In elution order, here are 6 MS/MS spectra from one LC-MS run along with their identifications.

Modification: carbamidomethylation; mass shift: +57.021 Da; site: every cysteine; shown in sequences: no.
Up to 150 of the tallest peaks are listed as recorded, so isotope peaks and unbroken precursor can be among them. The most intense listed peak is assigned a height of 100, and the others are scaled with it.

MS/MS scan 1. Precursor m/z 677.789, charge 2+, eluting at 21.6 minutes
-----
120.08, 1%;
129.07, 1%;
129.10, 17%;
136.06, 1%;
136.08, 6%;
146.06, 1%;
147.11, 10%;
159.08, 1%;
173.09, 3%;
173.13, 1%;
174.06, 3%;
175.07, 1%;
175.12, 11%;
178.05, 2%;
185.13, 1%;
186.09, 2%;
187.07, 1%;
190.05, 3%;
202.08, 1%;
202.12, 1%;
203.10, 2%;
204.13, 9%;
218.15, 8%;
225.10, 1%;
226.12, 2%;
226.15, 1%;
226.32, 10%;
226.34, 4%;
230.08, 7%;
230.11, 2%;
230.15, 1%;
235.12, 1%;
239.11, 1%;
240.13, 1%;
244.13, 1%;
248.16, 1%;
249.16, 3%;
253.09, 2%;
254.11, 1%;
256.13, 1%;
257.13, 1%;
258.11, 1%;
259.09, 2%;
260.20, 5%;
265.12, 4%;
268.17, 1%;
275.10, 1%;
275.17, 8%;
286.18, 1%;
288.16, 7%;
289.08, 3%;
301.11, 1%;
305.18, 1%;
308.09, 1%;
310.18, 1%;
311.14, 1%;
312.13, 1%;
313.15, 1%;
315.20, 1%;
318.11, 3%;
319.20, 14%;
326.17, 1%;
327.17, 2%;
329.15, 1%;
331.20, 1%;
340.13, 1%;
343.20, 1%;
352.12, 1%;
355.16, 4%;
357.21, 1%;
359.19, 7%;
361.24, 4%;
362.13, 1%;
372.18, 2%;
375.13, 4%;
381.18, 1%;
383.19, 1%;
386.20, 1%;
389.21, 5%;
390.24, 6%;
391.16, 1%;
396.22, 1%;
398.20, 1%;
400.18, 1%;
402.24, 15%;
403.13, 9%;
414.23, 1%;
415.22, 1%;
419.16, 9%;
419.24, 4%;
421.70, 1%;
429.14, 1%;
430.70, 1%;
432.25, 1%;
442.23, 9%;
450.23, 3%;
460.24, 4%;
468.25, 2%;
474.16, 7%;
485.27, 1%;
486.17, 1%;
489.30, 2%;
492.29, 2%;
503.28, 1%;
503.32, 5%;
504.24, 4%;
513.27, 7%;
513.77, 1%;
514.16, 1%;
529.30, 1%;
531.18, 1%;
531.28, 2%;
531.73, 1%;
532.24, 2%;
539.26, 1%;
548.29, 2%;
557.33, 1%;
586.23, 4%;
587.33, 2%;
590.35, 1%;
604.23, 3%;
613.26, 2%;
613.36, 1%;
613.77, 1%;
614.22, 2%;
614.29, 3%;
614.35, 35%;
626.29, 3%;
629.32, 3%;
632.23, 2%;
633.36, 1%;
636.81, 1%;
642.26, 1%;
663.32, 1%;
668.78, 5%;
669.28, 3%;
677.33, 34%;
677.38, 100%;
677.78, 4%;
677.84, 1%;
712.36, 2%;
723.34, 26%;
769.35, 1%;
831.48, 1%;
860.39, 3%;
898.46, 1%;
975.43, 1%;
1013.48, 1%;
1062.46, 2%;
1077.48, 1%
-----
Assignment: EYSDHPSGGSYR
Confidence in the match: confident
Could also be: -
Fragment ions:
Imm-Y 136.08
y1 175.12
a2 265.12
b2-H2O 275.10
b3-H2O 362.13
y8-H2O^2 421.70
y8^2 430.70
y10^2 531.73
y10^2 isotope 532.24
y5 539.26
a5 604.23
y11^2 613.26
b5-H2O 614.22
y6 626.29
b5 632.23
precursor-H2O^2 668.78
precursor-H2O^2 isotope 669.28
precursor^2 677.78
y7 723.34
y8 860.39
y9 975.43
y10 1062.46

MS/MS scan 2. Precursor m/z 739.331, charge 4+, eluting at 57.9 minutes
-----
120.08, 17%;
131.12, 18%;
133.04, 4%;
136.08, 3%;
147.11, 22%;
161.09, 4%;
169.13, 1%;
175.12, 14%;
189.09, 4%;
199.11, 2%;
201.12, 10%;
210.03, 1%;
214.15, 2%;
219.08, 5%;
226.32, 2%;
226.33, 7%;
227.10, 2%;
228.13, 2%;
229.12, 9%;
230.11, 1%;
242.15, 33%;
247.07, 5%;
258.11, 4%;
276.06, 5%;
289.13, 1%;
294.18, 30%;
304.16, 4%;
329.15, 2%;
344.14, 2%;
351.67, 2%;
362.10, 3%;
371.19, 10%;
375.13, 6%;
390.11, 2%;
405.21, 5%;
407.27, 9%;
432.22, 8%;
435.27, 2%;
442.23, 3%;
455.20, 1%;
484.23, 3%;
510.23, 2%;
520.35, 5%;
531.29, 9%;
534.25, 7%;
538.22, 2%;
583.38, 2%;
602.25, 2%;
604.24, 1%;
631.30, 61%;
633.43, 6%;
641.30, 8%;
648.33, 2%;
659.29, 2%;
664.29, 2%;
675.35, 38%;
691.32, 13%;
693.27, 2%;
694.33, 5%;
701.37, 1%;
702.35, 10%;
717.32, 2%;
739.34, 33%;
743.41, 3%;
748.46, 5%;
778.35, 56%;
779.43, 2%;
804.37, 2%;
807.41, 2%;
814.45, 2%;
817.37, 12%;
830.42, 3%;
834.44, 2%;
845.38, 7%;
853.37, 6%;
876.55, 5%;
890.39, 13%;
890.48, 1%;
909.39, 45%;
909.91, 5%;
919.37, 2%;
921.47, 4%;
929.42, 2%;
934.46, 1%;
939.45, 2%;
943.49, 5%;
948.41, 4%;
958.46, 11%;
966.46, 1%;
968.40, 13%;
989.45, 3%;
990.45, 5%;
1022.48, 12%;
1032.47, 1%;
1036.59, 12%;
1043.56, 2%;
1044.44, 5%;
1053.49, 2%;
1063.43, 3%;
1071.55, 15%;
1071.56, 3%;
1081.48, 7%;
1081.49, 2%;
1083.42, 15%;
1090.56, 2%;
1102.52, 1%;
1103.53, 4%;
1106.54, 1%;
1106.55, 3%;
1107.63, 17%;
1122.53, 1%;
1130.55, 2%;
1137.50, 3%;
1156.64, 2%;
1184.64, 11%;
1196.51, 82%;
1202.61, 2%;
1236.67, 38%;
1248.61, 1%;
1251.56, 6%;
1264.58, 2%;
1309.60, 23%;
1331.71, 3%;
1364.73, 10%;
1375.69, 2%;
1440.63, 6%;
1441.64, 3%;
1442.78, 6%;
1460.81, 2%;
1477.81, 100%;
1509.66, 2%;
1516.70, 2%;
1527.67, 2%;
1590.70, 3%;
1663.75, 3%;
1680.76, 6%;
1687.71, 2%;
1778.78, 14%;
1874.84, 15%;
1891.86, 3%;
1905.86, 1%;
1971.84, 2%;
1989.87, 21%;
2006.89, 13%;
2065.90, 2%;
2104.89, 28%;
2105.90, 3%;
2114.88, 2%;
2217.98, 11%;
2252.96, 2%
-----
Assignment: TSGDNDGQKKVQEEFDIDMDAPETER
Confidence in the match: confident
Could also be: -
Source protein: Calmodulin regulator protein PCP4 (Pcp4, P63055); Taxon: Rattus norvegicus
Fragment ions:
Imm-F 120.08
a2 161.09
y1 175.12
b2 189.09
y2 304.16
y6^2 351.67
y3 405.21
y4 534.25
y5 631.30
b13^2 694.33
y6 702.35
y7 817.37
y8 948.41
y9 1063.43
b11 1130.55
b14 1516.70
b15 1663.75
b16 1778.78
b17-NH3 1874.84
b17 1891.86
b18-NH3 1989.87
b18 2006.89
b20 2252.96
Probably co-isolated: IDDGHRLCNDLMSCVQER/3 at m/z 740.00, with b2 229.12, b3 344.14, y3 432.22, y4 531.29, b5 538.22, y5 691.32, y6 778.35, b7 807.41, y7 909.39, y8 1022.48, b9 1081.48, y9 1137.50, b10 1196.51, b11 1309.60, b12 1440.63, b13 1527.67, y13 1680.76, b14 1687.71, y17 2104.89

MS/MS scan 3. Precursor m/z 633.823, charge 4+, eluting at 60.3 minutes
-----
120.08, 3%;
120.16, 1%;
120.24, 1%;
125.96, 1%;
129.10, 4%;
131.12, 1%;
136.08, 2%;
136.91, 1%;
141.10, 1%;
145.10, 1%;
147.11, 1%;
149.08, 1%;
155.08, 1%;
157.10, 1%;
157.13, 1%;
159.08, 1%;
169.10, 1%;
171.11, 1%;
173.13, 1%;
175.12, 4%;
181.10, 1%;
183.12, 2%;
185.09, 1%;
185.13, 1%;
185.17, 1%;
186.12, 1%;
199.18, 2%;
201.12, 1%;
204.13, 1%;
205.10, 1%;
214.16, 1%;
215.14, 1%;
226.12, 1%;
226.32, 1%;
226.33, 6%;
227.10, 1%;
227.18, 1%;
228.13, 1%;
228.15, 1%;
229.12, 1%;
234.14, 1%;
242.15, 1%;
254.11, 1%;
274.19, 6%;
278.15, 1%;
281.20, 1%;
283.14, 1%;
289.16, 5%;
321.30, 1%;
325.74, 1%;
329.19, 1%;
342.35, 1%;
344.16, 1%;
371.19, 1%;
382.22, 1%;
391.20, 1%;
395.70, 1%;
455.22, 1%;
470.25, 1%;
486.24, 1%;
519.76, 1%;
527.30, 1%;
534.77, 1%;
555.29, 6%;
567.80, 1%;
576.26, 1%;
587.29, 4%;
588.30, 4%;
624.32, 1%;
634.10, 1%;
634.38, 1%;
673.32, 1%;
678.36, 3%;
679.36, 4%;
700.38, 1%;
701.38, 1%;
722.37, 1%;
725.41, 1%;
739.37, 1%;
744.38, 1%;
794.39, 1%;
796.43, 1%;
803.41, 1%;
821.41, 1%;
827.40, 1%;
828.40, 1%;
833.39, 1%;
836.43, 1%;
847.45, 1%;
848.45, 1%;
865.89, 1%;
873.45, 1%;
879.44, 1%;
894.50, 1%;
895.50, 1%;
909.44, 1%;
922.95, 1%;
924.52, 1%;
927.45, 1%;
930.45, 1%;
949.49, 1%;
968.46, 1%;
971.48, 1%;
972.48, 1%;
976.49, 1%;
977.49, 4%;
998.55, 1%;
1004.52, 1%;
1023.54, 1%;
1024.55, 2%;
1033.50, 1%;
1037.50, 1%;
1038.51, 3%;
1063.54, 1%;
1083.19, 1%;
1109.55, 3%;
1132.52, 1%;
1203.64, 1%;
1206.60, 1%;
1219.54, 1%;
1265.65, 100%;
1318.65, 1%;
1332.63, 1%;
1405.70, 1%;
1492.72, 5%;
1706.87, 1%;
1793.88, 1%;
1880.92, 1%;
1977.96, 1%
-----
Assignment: RATPEPSSTLSSDTVSRLEEDVR
Confidence in the match: fairly confident
Could also be: -
Source protein: Coronin-1A (Coro1a, Q91ZN1); Taxon: Rattus norvegicus
Fragment ions:
y1 175.12
b2 228.15
y2 274.19
b5^2 278.15
b3 329.19
b9-H2O^2 455.22
a5 527.30
b5 555.29
b7 739.37
y14^2 803.41
b9-H2O 909.44
b9 927.45
b11-H2O 1109.55
y10 1203.64
y11 1318.65
y12 1405.70
y13 1492.72
y15 1706.87
y16 1793.88
y17 1880.92
y18 1977.96
Probably co-isolated: RAPFDLFENR/2 at m/z 632.83, with y2 289.16, b5 587.29, y5 678.36, b6 700.38, b7 847.45, b8 976.49, y8 1037.50

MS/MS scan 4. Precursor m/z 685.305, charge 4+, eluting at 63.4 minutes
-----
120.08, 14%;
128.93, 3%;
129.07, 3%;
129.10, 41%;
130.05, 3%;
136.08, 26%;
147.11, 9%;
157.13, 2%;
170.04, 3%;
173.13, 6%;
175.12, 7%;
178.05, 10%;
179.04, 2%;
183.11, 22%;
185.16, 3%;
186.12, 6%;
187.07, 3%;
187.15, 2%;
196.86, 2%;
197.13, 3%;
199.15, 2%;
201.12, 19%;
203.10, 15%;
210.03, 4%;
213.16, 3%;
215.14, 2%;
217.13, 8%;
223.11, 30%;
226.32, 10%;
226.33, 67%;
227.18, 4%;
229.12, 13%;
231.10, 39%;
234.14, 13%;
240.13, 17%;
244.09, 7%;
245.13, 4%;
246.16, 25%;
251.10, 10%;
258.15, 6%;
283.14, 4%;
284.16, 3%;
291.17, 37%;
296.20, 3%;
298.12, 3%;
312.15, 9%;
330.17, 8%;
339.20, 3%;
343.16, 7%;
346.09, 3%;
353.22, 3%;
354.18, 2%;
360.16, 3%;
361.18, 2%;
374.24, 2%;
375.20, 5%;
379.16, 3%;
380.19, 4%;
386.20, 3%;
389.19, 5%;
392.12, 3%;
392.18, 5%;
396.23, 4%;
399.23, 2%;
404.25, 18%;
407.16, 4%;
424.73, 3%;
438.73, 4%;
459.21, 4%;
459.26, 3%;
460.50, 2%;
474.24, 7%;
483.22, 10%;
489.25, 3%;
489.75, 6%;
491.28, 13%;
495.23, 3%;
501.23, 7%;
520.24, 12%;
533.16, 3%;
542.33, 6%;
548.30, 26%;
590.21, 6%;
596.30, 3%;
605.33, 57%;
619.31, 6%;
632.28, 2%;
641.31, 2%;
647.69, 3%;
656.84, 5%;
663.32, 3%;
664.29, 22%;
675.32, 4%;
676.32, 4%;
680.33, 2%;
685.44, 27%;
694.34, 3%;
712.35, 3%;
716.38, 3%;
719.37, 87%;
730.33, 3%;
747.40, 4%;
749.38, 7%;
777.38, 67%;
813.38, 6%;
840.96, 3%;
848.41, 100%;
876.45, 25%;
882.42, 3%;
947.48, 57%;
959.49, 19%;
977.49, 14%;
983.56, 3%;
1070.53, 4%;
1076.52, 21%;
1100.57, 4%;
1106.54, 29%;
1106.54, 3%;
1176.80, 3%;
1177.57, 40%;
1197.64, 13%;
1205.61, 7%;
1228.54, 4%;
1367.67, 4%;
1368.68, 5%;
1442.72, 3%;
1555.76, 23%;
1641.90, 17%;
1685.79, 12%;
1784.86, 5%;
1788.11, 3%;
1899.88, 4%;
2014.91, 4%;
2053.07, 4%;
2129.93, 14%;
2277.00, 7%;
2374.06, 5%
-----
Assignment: SYNPFDDDVEDEDTRPAPWKDAR
Confidence in the match: fairly confident
Could also be: -
Source protein: Synaptosomal-associated protein 29 (Snap29, Q9Z2P6); Taxon: Rattus norvegicus
Fragment ions:
Imm-F 120.08
Imm-Y 136.08
y1 175.12
a2 223.11
y2 246.16
b2 251.10
y3 361.18
y11^2 656.84
y10 1197.64
y14 1685.79
y15 1784.86
y16 1899.88
y17 2014.91
y18 2129.93
y19 2277.00
y20 2374.06
Probably co-isolated: EKGADYLVTEVENGGSLGSK/3 at m/z 685.01, with y1 147.11, y2 234.14, b2 258.15, y3 291.17, b4 386.20, y4 404.25, y5 491.28, b5 501.23, y6 548.30, y7 605.33, b6 664.29, y8 719.37, b7 777.38, y9 848.41, b8 876.45, y10 947.48, b9 977.49, y11 1076.52, b10 1106.54, y12 1177.57, b11 1205.61

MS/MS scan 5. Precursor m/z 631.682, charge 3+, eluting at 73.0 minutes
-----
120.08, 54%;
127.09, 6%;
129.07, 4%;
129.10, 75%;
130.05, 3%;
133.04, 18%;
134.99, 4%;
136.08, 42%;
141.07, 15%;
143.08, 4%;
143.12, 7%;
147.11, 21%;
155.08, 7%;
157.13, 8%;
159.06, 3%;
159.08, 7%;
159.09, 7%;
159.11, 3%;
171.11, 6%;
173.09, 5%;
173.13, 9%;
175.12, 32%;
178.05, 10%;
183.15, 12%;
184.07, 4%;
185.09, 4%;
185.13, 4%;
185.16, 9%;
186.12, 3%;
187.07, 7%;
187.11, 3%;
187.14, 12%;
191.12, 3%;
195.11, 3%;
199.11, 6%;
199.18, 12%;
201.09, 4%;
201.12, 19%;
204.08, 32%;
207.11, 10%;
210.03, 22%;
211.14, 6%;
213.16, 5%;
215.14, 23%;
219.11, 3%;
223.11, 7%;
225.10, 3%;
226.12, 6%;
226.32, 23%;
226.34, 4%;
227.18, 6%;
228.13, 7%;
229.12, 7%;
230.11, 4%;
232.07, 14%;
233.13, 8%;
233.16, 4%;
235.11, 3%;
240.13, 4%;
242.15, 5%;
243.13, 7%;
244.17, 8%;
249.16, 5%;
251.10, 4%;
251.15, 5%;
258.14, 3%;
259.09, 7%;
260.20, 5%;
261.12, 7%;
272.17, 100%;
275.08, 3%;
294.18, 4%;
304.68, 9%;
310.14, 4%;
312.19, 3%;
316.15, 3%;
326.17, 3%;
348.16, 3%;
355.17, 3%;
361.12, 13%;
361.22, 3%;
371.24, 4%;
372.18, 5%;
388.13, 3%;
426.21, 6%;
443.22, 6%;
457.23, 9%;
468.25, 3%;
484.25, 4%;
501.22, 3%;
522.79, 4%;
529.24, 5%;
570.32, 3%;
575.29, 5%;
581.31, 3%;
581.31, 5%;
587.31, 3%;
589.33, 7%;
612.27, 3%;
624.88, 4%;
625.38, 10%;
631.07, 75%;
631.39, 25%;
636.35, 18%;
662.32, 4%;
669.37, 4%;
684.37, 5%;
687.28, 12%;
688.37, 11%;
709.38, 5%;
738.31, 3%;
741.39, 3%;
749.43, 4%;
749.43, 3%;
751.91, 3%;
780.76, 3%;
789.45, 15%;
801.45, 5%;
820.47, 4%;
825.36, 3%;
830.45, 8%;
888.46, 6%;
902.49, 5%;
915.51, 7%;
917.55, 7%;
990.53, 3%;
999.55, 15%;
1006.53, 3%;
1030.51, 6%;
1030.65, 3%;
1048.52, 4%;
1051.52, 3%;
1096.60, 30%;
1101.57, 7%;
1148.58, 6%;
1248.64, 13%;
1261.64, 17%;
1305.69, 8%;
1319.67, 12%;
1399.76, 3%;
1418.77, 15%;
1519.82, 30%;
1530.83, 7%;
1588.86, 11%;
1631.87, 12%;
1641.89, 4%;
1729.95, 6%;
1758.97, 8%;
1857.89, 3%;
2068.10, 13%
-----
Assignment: LLDDLVQPPTITQQSPK
Confidence in the match: fairly confident
Could also be: -
Fragment ions:
y1-H2O 129.10
y1 147.11
a2 199.18
b2 227.18
y2 244.17
b4 457.23
b5 570.32
y5 587.31
y6 688.37
y7 801.45
y8 902.49
y9 999.55
y10 1096.60
b15-H2O 1631.87
Probably co-isolated: CAELEEELKTVTNNLK/3 at m/z 630.99, with b2 232.07, y2 260.20, b3 361.12, y5 589.33, y7 789.45, y8 917.55, y13 1530.83

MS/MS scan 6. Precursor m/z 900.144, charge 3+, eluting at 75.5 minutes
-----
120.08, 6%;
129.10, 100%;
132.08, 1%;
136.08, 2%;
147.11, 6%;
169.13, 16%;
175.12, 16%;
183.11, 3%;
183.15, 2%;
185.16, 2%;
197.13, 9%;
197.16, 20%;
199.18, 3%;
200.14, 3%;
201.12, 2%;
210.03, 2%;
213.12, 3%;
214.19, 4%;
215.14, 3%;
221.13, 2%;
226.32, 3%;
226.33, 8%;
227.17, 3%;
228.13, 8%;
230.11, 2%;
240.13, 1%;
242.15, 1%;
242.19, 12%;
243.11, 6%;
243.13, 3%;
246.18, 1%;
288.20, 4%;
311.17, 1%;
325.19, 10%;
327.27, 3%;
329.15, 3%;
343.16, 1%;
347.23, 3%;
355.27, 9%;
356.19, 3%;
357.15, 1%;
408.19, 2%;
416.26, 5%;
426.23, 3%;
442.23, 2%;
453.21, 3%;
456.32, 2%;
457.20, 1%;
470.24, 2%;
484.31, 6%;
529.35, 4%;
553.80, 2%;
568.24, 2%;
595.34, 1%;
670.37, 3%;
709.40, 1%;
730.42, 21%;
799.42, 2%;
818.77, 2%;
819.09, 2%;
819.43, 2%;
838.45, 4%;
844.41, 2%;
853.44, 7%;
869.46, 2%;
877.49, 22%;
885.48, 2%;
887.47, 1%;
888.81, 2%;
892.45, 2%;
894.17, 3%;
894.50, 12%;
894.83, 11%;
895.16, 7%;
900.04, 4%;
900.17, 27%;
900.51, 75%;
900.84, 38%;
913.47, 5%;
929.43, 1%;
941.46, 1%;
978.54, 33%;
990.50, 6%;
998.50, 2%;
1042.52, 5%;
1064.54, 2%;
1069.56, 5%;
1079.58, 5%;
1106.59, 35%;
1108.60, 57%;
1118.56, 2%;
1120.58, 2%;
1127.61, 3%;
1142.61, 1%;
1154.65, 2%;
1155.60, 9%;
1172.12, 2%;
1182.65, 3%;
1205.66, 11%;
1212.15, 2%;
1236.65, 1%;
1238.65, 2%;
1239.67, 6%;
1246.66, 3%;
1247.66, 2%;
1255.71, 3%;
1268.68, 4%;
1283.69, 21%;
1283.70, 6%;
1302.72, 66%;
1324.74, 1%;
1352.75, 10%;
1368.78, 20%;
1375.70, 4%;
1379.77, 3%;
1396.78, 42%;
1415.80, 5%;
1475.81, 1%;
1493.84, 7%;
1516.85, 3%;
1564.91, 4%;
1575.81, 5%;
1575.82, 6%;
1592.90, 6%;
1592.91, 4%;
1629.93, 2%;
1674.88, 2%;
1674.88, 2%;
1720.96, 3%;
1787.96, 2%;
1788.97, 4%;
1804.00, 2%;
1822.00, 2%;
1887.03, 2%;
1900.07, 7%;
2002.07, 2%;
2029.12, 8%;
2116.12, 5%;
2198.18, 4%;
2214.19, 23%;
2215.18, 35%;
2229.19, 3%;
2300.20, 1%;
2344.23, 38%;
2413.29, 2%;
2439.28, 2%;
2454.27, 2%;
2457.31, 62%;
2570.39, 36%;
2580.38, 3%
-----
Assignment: LNQNLNDVLVSLEKQHGSNTFTVK
Confidence in the match: fairly confident
Could also be: -
Source protein: Myc box-dependent-interacting protein 1 (Bin1, O08839); Taxon: Rattus norvegicus
Fragment ions:
Imm-F 120.08
y1-H2O 129.10
y1 147.11
a2 200.14
b2 228.13
y2 246.18
y3 347.23
b3 356.19
b4-NH3 453.21
b4 470.24
y5 595.34
y8 853.44
y16-H2O^2 885.48
y9 990.50
y10 1118.56
y21^2 1172.12
y11 1246.66
y11 isotope 1247.66
y12 1375.70
y14 1575.82
y15 1674.88
y16 1787.96
y17 1887.03
y18 2002.07
y19 2116.12
y20 2229.19
y22-NH3 2454.27
Probably co-isolated: KLLEGEENRITIPVQTFSNLQIR/3 at m/z 900.17, with y1 175.12, b2 242.19, y2 288.20, b3 355.27, y3 416.26, b4 484.31, y4 529.35, b6 670.37, y6 730.42, b7 799.42, y7 877.49, y8 978.54, b9 1069.56, y9 1106.59, b10 1182.65, y10 1205.66, b11 1283.69, y11 1302.72, b12 1396.78, y12 1415.80, b13 1493.84, y13 1516.85, b14 1592.90, y14 1629.93, b15 1720.96, b16 1822.00, y16 1900.07, y17 2029.12, y19 2215.18, y20 2344.23, y21 2457.31, y22 2570.39

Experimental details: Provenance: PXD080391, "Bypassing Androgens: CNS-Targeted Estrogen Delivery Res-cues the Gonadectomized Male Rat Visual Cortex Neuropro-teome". The material is from Rattus norvegicus. Recorded for this sample: strain: Brown Norway; material: visual cortex. The digesting enzyme was trypsin. Instrument of acquisition: Orbitrap Exploris 480.